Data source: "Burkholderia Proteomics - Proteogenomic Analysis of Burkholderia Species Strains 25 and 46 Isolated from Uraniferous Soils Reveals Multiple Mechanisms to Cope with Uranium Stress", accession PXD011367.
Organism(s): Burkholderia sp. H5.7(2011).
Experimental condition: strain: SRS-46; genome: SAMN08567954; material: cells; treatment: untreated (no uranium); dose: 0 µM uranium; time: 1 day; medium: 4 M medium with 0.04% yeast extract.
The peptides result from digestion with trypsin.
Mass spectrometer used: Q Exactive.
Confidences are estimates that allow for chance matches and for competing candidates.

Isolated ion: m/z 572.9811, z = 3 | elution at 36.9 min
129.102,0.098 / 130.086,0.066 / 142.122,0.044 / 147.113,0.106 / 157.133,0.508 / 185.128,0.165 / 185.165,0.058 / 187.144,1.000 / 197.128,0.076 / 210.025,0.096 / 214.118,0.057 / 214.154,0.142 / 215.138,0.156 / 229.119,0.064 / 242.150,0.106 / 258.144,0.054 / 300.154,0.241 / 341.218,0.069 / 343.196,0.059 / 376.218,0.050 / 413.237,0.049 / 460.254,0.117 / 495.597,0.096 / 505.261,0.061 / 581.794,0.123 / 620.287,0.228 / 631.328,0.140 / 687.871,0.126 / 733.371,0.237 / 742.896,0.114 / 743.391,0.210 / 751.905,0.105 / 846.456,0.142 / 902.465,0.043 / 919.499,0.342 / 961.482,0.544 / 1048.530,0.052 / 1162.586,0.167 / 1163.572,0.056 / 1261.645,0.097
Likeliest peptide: TIQLVNEPGRYGLEK
Assignment confidence: secure
Elemental formula: C76H125N21O24
Calculated mass: 1715.9206 Da
Precursor mass error: +0.5 ppm
Matched intensity: 62%
Neutral mass: 1715.921 Da
Residues the ladder does not order: T1-I2, P8-E14
Peak labels: a2 (187.144) | y8 (919.499) | int GLE (300.154) | y13-NH3(2+) (743.391) | y10 (1162.586) | b2 (215.138) | int IQ-CO (214.154) | y11(2+) (631.328) | y12(2+) (687.871) | y10(2+) (581.794) | y8(2+) (460.254) | y13-H2O(2+) (742.896) | int IQ (242.150) | y1 (147.113) | y13(2+) (751.905) | y1-H2O (129.102) | y11 (1261.645) | b2-H2O (197.128) | int QLV (341.218) | y1-NH3 (130.086) | b3 (343.196) | int VN (214.118) | y2-H2O (258.144) | y9 (1048.530) | y8-NH3 (902.465)